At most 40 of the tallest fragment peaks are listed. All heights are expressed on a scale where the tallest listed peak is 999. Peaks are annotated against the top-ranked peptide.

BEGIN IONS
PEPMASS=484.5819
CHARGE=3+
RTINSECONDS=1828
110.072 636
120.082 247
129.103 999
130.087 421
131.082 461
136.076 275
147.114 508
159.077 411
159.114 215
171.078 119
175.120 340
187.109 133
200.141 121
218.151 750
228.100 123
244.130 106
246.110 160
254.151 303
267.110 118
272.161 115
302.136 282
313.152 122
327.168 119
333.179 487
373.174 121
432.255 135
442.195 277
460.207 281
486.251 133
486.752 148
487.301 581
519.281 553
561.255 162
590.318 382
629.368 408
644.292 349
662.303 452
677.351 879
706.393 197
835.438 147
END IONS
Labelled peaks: 147.114 y1 | 218.151 y2 | 333.179 y3 | 519.281 y5 | 590.318 y6 | 677.351 y7 | 561.255 b5 | 662.303 b6 | 129.103 y1-H2O | 130.087 y1-NH3 | 200.141 y2-H2O | 644.292 b6-H2O | 228.100 int(SAS-H2O) | 246.110 int(SAS) | 254.151 int(ISA-H2O) | 272.161 int(ISA) | 302.136 int(SVD) | 373.174 int(ASVD) | 460.207 int(TKDD)
Top hit: TTKDDTISASVDAK
Confidence: secure
Modifications: none | Share of listed intensity explained: 58% | Protein match: Mitochondrial outer membrane protein porin (POR1, P83781) | Protein's organism: Candida albicans | Neutral mass: 1450.724 Da | Stretches of unproven order: T1-D5, S10-V11

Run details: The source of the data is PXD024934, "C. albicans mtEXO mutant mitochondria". Source species: Candida albicans. Sample conditions: material: isolated mitochondria; extract: FASP trypsin digest. Digested with trypsin. Peptides were fragmented with HCD and the spectra were recorded on LTQ Orbitrap Elite.